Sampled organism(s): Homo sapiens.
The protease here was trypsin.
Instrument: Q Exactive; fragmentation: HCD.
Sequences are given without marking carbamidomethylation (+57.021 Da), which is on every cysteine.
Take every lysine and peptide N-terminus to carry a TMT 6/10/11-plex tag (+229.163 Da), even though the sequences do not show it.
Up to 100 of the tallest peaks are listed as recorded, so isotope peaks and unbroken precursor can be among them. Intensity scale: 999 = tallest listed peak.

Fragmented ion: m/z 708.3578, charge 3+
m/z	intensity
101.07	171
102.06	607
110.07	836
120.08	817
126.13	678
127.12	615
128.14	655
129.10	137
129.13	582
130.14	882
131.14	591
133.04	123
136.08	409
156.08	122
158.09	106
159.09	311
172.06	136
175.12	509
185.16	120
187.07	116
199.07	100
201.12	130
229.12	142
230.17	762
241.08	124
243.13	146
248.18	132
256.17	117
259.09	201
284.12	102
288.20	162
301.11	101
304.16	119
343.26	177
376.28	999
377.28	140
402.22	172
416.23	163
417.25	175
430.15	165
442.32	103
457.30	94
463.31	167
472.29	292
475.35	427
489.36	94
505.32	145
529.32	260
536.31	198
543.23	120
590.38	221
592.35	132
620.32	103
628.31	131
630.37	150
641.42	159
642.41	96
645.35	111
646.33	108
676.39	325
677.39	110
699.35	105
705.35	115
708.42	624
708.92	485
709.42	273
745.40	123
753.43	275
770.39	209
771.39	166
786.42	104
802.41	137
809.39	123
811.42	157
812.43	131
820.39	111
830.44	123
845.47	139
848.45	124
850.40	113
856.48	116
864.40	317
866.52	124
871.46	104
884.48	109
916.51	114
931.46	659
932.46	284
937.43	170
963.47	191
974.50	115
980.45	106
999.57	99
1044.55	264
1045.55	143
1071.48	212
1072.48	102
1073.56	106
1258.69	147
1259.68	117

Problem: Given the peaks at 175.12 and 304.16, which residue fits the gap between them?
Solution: The residue matching the gap of 129.04 is glutamate (E), residue mass 129.04.

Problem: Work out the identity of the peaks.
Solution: 175.12 -> y(1), 304.16 -> y(2), 417.25 -> y(3), 645.35 -> y(5), 845.47 -> y(7), 974.50 -> y(8), 416.23 -> b(2), 529.32 -> b(3), 676.39 -> b(4), 158.09 -> y(1)-NH3, 102.06 -> immonium E, 120.08 -> immonium F, 159.09 -> immonium W, 230.17 -> cleaved tag, 126.13 -> reporter, 127.12 -> reporter, 128.14 -> reporter, 129.13 -> reporter, 130.14 -> reporter, 131.14 -> reporter, 677.39 -> b(4) isotope

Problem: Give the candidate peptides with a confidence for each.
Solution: GELFWDDGESLEVLER
Match confidence: firm, 99%

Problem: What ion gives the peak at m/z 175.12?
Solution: The annotation at m/z 175.12 is y(1), which stands for the last residue (R), charge 1+.

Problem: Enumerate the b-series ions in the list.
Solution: b2, b3 and b4.